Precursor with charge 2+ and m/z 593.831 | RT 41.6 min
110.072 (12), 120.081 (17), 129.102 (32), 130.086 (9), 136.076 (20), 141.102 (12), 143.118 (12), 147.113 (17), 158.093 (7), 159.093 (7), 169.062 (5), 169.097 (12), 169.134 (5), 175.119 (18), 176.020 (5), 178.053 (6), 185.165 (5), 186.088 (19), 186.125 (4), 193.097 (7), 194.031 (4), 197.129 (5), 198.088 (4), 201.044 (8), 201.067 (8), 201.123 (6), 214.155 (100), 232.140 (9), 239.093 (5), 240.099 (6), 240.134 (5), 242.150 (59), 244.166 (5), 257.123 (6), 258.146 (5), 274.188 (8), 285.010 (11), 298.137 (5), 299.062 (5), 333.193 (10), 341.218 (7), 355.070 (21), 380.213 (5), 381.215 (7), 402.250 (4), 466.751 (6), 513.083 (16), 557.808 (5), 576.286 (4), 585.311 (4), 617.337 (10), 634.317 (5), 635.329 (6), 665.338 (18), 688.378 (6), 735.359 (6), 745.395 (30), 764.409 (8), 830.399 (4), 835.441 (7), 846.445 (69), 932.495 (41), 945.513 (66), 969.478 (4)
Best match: [Carbamidomethyl]-ALVTGASQGIGR
Confidence in the match: 0.70
Identified fragments: y1 +R at 175.119 | y2 +G at 232.140 | y4 +GI at 402.250 | y6 +SQ at 617.337 | y7 +A at 688.378 | y8 +G at 745.395 | y9 +T at 846.445 | y10 +V at 945.513 | b2 +[Carbamidomethyl]-AL at 242.150 | b3 +V at 341.218 | y1-17 at 158.093 | a2 at 214.155 | int QG at 186.088 | int VT at 201.123 | int VTG-18 at 240.134 | int VTG at 258.146

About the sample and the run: The sample was prepared from Tenebrio molitor. The proteins were cleaved with trypsin. Peptides were fragmented with HCD and the spectra were recorded on Q Exactive HF.